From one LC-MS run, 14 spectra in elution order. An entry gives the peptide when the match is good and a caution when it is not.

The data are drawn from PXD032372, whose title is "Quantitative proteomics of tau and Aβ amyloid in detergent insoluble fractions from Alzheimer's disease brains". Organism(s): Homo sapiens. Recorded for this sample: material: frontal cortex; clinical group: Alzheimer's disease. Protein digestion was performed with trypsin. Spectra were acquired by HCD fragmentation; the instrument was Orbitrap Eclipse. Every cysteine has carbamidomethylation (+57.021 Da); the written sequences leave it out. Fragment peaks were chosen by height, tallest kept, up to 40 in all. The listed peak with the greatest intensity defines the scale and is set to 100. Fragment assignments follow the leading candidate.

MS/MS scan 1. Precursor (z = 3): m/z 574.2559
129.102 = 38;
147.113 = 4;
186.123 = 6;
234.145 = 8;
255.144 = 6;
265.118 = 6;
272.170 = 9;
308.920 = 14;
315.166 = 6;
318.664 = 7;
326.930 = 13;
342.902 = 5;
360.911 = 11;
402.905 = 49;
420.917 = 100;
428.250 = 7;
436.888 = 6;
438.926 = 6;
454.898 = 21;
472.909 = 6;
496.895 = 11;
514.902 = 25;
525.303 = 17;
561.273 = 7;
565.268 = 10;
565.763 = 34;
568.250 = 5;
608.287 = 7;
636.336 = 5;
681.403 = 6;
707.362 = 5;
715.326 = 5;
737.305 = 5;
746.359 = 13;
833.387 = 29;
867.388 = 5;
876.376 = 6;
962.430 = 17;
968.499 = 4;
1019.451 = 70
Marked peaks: y_1 +K 147.113, y_2 +S 234.145, y_6 608.287, y_7 +V 707.362, y_8 +C 867.388, y_1-18 129.102, b_6-18 737.305, a_2 265.118, p-18^3 568.250
Rank 1: EYTHSHVCVSASESK
Probability correct: 90%
Calculated mass: 1719.7522 Da
Error: -3.7 ppm
Bonds covered: 5 of 14
Protein match: Kinesin-like protein KIF1A (KIF1A, Q12756)
Protein positions: 1466-1480

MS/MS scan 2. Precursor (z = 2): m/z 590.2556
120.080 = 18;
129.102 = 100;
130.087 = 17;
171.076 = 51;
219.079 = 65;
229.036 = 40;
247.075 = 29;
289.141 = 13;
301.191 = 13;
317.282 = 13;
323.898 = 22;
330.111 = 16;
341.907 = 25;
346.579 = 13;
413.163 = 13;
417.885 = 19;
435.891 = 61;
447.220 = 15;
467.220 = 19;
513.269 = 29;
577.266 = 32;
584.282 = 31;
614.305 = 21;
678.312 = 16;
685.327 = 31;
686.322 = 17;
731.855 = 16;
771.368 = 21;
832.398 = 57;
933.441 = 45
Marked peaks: y_4 447.220, y_5 +H 584.282, y_6 +T 685.327, y_7 +F 832.398, y_8 +T 933.441, y_8^2 467.220, b_2 +DM 247.075, y_1-18 129.102, y_1-17 130.087, b_3-18 330.111, a_2 219.079, F immonium 120.080
Rank 1: DMTFTHEGNK
Probability correct: 99%
Calculated mass: 1178.5026 Da
Error: -5.1 ppm
Bonds covered: 5 of 9
Protein match: Rap guanine nucleotide exchange factor 4 (RAPGEF4, Q8WZA2)
Protein positions: 930-939

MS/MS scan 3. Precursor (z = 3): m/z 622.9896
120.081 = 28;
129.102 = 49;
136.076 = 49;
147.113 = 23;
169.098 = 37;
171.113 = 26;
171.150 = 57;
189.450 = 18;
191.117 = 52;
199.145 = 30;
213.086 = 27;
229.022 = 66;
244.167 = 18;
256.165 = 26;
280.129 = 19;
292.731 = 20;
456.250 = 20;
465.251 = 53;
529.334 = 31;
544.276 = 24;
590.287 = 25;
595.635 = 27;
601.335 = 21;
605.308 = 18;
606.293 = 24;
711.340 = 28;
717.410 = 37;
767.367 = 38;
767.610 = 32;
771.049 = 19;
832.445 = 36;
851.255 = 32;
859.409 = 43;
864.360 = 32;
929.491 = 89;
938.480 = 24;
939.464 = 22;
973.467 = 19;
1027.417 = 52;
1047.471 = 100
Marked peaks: y_1 +K 147.113, y_5 529.334, y_7 +TS 717.410, y_8 +D 832.445, y_9 +P 929.491, y_9^2 465.251, b_7 711.340, b_9 +LN 938.480, y_1-18 129.102, y_5-18^2 256.165, y_9-18^2 456.250, b_6-18 606.293
Rank 1: KSHSSPSLNPDTSPITAK
Probability correct: 90%
Calculated mass: 1865.9483 Da
Error: -0.7 ppm
Bonds covered: 6 of 17
Protein match: PH and SEC7 domain-containing protein 3 (PSD3, Q9NYI0)
Protein positions: 1008-1025

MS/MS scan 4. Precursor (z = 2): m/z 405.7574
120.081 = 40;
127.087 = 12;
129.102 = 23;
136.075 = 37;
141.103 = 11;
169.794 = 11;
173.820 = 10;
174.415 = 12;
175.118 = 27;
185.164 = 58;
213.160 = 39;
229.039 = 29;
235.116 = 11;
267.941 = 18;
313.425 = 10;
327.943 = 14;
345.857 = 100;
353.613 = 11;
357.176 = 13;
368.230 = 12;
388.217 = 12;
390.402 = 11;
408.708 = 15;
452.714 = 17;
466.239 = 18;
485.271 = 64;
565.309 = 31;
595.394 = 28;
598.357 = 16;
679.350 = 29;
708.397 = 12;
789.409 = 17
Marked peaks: y_4 388.217, y_5 +P 485.271, y_6 +I 598.357, b_2 +VL 213.160, y_1-18 129.102, a_2 185.164
Rank 1: VLIPPGSK
Probability correct: 90%
Calculated mass: 809.5011 Da
Error: -1.0 ppm
Bonds covered: 3 of 7
Protein match: Myocyte-specific enhancer factor 2C (MEF2C, Q06413)
Protein positions: 257-264

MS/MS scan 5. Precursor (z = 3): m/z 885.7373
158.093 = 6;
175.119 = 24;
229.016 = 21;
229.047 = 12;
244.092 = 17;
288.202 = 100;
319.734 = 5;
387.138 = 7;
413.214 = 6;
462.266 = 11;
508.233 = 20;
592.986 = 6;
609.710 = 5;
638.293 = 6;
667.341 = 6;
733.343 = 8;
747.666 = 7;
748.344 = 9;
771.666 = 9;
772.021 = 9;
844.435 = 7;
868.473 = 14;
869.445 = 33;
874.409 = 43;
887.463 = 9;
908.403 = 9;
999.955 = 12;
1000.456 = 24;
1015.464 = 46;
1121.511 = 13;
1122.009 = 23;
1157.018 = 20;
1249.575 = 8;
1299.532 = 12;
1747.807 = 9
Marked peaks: y_1 +R 175.119, y_2 +L 288.202, y_4 +SS 462.266, y_9 1015.464, y_9^2 508.233, y_11 +PH 1249.575, y_16 1747.807, y_16^2 874.409, y_19^2 +GGH 999.955, y_21^2 +GW 1121.511, y_22^2 +A 1157.018, b_3 +GDA 244.092, b_10 908.403, y_1-17 158.093, y_19^2+i 1000.456, y_21^2+i 1122.009
Rank 1: GDAVAGWGGHPALGCPHPPEDDSSLR
Probability correct: 90%
Calculated mass: 2654.1932 Da
Error: -1.2 ppm
Bonds covered: 10 of 25
Protein match: Serine/threonine-protein kinase LMTK3 (LMTK3, Q96Q04)
Protein positions: 686-711

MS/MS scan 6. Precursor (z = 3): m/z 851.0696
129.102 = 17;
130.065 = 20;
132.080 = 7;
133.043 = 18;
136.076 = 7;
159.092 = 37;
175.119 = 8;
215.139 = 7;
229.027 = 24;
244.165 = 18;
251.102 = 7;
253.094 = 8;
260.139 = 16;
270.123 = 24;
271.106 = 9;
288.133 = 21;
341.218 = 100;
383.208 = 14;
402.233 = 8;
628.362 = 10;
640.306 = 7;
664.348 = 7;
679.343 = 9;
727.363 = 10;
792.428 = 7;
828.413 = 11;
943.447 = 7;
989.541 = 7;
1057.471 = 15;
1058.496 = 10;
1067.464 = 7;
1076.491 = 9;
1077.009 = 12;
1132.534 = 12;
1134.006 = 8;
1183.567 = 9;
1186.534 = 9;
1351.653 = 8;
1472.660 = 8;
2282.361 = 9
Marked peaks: y_2 +PK 244.165, y_3 +P 341.218, y_7 727.363, y_8 +T 828.413, y_9 +D 943.447, y_10 +N 1057.471, y_11 +E 1186.534, y_15 1472.660, y_22^2 1132.534, b_2 +WT 288.133, y_1-18 129.102, y_21-17^2 1067.464, b_2-18 270.123, b_3-18 383.208, a_2 260.139, int. TI 215.139, W immonium 159.092
Rank 1: WTILLDAHEAGSAENDTADAEPPK
Probability correct: 90%
Calculated mass: 2550.1874 Da
Error: -0.2 ppm
Bonds covered: 9 of 23
Protein match: Diacylglycerol kinase theta (DGKQ, P52824)
Protein positions: 715-738

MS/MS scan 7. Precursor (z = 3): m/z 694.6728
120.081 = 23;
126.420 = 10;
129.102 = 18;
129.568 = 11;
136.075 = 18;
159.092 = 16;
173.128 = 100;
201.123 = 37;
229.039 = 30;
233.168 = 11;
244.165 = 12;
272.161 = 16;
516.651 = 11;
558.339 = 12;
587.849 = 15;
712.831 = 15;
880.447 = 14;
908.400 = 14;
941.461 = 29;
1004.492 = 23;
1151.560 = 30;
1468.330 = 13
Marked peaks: y_2 +PK 244.165, y_9 1004.492, y_10 +F 1151.560, y_12^2 +SW 712.831, b_2 +SL 201.123, b_3 +A 272.161, y_1-18 129.102, a_2 173.128, F immonium 120.081, W immonium 159.092
Rank 1: SLAESGLSWFSESEEKAPK
Probability correct: 90%
Calculated mass: 2080.9953 Da
Error: +0.6 ppm
Bonds covered: 6 of 18
Protein match: Neuron navigator 1 (NAV1, Q8NEY1)
Protein positions: 464-482

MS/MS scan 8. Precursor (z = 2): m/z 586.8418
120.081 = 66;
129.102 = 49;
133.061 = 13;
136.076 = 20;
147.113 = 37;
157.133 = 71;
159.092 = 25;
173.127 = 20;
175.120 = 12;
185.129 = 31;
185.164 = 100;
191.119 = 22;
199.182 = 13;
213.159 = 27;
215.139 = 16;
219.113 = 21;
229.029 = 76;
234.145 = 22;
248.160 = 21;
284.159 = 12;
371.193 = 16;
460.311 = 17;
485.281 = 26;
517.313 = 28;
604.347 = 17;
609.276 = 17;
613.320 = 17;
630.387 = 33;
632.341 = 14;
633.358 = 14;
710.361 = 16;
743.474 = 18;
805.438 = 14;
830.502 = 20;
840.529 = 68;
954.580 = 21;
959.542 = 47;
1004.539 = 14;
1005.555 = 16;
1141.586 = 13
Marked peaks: y_1 +R 175.120, y_6 743.474, y_7 +P 840.529, y_8 +N 954.580, b_2 +AF 219.113, a_2 191.119, F immonium 120.081
Rank 1: AFNPKEVLVR
Probability correct: 90%
Calculated mass: 1171.6713 Da
Error: -2.0 ppm
Bonds covered: 4 of 9

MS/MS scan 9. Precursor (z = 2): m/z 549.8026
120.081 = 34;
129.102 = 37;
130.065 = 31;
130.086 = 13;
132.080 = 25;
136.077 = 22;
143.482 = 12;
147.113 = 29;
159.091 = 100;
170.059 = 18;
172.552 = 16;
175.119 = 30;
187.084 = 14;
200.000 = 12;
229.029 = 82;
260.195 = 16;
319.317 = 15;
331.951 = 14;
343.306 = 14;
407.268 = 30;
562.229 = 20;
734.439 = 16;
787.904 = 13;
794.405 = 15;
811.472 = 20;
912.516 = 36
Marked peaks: y_1 +K 147.113, y_2 +I 260.195, y_3 +F 407.268, y_6 +QYL 811.472, y_7 +T 912.516, y_1-18 129.102, y_1-17 130.086, b_4-17 562.229, F immonium 120.081, Y immonium 136.077, W immonium 159.091
Rank 1: WTQYLFIK
Probability correct: 99%
Calculated mass: 1097.5910 Da
Error: -0.3 ppm
Bonds covered: 5 of 7
Protein match: Leucine--tRNA ligase, mitochondrial (LARS2, Q15031)
Protein positions: 184-191

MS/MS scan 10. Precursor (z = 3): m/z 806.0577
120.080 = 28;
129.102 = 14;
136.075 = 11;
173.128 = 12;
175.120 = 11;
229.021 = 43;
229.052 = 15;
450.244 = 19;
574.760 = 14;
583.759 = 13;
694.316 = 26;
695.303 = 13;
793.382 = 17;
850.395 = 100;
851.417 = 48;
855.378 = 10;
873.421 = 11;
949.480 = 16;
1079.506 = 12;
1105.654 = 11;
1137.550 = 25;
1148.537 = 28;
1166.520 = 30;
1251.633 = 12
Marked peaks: y_1 +R 175.120, y_4 +GAF 450.244, y_6 +ED 694.316, y_7 +V 793.382, y_8 +G 850.395, y_9 +V 949.480, y_11 +ST 1137.550, b_9 1079.506, b_10 +S 1166.520, b_10^2 583.759, b_10-18 1148.537, b_10-18^2 574.760, F immonium 120.080
Rank 1: LEELHLDDNSISTVGVEDGAFR
Probability correct: 90%
Calculated mass: 2415.1554 Da
Error: -1.7 ppm
Bonds covered: 9 of 21
Protein match: Leucine-rich repeat transmembrane protein FLRT2 (FLRT2, O43155)
Protein positions: 135-156

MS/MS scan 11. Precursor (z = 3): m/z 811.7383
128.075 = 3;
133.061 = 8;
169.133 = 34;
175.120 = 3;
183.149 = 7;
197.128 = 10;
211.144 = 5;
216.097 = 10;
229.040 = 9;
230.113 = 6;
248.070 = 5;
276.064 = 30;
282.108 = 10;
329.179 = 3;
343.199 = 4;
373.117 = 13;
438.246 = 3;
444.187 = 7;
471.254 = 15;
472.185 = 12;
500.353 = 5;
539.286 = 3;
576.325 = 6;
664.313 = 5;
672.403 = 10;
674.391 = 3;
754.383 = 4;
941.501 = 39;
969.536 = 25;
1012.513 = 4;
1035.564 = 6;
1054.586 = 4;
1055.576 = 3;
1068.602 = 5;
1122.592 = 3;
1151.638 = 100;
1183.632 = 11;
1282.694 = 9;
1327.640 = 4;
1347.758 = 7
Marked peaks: y_4 438.246, y_5 +T 539.286, y_7 +SQ 754.383, y_13 1327.640, y_13^2 664.313, b_2 +SQ 216.097, b_3 +L 329.179
Rank 1: SQLEAYSTLLANMGSLSQTPGHK
Probability correct: 90%
Calculated mass: 2432.2006 Da
Error: -3.1 ppm
Bonds covered: 6 of 22
Protein match: Ataxin-1 (ATXN1, P54253)
Protein positions: 172-194
Likely also present: DCPVPLPGDGDLLVR/2 at m/z 811.91, with y_1 175.120, b_2 276.064, b_3 373.117, b_4 472.185, y_4 500.353, y_6 672.403, y_9 941.501, y_10 1054.586, y_11 1151.638, y_13 1347.758

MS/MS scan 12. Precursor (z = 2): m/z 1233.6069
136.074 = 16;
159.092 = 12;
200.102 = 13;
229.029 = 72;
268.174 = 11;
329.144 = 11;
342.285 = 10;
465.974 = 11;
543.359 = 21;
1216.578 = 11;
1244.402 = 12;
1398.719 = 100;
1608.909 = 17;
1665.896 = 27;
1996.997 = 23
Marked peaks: y_5 543.359, y_13 1398.719, b_2 +AQ 200.102, b_3 +E 329.144
Rank 1: AQEAAGGSEGPLPNSLEEADALLAR
Probability correct: 60%
Other candidates: other - 40%

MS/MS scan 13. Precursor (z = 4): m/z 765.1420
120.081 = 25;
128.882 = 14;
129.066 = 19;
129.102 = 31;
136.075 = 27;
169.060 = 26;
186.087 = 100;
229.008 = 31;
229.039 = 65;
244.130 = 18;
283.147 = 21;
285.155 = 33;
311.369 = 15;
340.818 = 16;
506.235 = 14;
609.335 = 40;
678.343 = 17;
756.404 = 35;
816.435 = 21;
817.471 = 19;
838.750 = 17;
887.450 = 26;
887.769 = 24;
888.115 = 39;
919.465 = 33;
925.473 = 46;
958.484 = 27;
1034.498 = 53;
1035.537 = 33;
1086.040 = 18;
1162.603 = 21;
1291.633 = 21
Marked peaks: y_5 609.335, y_6 +F 756.404, y_7 +Y 919.465, y_8 +D 1034.498, y_9 +K 1162.603, y_10 +E 1291.633, y_13^2 +NLL 816.435, y_17^2 1086.040, y_21^3 887.450, b_2 +GQ 186.087, b_3 +V 285.155, b_2-17 169.060, int. DK 244.130, F immonium 120.081, Y immonium 136.075
Rank 1: GQVLFDKVCEHLNLLEKDYFGLTYR
Probability correct: 90%
Calculated mass: 3056.5430 Da
Error: -1.3 ppm
Bonds covered: 11 of 24
Protein match: Band 4.1-like protein 3 (EPB41L3, Q9Y2J2)
Protein positions: 132-156

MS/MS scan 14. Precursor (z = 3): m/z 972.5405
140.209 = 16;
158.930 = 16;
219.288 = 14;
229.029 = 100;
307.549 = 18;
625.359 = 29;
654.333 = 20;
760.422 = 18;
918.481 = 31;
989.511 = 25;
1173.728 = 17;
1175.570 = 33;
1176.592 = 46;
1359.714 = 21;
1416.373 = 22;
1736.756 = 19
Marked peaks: y_6 760.422, y_8 +AS 918.481, y_9 +A 989.511, y_11 +GE 1175.570, y_13 +AL 1359.714, b_6 625.359
Rank 1: AAQLQLPQLPLAALQALGEAASCQLLAR
Probability correct: 60%
Other candidates: other - 40%